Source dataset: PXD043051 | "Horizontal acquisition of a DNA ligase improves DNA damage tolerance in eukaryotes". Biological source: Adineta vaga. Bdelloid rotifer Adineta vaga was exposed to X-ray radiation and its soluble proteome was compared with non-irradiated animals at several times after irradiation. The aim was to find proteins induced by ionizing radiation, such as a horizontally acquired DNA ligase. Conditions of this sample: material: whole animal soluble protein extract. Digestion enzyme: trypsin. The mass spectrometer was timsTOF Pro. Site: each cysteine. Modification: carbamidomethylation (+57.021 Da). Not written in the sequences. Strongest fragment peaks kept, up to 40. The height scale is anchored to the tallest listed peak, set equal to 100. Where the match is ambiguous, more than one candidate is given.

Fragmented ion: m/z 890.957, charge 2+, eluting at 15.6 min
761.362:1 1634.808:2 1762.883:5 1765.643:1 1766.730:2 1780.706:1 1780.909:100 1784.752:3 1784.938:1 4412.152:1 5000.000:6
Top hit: KGTALYNQDSKDEALK
Probability: 60%
Lower-ranked matches: something else - 40%
Measured neutral mass: 1779.899 Da
What each peak is: b14^2 761.362; b15 1634.808; parent 1780.909